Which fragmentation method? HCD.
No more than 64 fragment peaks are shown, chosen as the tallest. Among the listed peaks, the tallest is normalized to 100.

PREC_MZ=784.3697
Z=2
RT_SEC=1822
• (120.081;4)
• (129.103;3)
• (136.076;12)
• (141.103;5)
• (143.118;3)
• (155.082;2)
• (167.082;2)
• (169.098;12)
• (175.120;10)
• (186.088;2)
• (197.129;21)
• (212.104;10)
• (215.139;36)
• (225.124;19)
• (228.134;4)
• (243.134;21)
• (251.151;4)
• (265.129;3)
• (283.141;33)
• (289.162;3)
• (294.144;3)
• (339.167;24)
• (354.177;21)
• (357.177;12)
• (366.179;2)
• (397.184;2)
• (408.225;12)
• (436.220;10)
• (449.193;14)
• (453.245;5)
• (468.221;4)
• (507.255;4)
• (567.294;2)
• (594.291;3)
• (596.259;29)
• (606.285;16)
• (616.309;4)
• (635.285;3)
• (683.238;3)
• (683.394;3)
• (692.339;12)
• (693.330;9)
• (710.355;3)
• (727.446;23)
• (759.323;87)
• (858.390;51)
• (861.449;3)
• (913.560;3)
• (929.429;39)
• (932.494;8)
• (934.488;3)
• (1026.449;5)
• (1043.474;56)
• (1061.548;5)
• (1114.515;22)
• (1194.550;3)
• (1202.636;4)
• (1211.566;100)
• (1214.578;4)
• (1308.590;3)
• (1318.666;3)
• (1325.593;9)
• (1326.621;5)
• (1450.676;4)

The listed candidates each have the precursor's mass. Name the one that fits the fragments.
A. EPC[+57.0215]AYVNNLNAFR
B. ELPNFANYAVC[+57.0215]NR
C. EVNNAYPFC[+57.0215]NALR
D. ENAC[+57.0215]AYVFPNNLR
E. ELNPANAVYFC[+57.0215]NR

ELNPANAVYFC[+57.0215]NR, listed as E. Tally of matched b and y ions: 1 for A, 6 for B, 1 for C, 1 for D and 15 for E.

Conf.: high, 99%
Fragment annotation: y10 at 1211.566; y5 at 759.323; y8 at 1043.474; y6 at 858.390; y7 at 929.429; a2 at 215.139; int. NPA at 283.141; y4 at 596.259; b3-H2O at 339.167; y9 at 1114.515; b2 at 243.134; int. PANA at 354.177; b2-H2O at 225.124; y10++ at 606.285; y3 at 449.193; b7-H2O at 692.339; immonium Y at 136.076; b3 at 357.177; int. PA at 169.098; int. NP at 212.104; y1 at 175.120; b4-H2O at 436.220; y11 at 1325.593; int. PA-CO at 141.103; y8-NH3 at 1026.449; int. PANAV at 453.245; int. LN at 228.134; immonium F at 120.081; b5-H2O at 507.255; int. PANAVY at 616.309; y11-NH3 at 1308.590; b7 at 710.355; y2 at 289.162; y10-NH3 at 1194.550; int. AN at 186.088; int. NPAN at 397.184